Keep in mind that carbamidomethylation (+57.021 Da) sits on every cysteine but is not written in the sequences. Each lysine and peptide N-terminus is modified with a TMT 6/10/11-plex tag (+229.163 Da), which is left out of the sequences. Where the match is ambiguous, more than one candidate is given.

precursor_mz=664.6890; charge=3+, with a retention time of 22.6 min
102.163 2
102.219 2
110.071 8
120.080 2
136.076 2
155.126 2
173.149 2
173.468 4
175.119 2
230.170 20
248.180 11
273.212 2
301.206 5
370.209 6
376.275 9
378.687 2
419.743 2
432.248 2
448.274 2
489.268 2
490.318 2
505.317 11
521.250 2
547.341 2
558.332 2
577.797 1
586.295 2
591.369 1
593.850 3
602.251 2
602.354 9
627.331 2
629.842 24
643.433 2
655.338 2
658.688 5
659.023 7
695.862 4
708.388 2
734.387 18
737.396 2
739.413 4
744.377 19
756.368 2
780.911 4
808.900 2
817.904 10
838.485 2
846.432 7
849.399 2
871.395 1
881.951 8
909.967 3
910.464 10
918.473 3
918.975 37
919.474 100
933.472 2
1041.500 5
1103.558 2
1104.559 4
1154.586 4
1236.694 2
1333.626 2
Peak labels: 110.071 = imm(H); 230.170 = whole tag; 273.212 = a1; 301.206 = b1; 370.209 = b5^2; 376.275 = y1; 419.743 = b6^2; 432.248 = b2; 489.268 = b3; 505.317 = y2; 521.250 = y8^2; 577.797 = y9^2; 602.354 = b4; 627.331 = y10^2; 629.842 = b10^2; 658.688 = parent-H2O^3; 659.023 = parent-H2O^3+i; 695.862 = y11^2; 734.387 = y5; 739.413 = b5; 744.377 = b13^2; 780.911 = y13^2; 808.900 = b14^2; 838.485 = b6; 846.432 = y14^2; 871.395 = y6; 1041.500 = y8; 1154.586 = y9
Top candidate: AMGLHVIGIDGGDEK with a sodium ion in place of a proton (+21.982 Da) (unlocalised) - 90%
Protein's organism: Chaetomium thermophilum

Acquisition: The sample was taken from Thermochaetoides thermophila. Sample details: strain: CGMCC 3.17990; material: mycelium; medium: CCM medium; time: 3 days growth; temperature: 30, 50 and 55 °C mixed in one TMT set; fraction: 17. Digest: trypsin. Instrument and fragmentation method: Q Exactive Plus, HCD.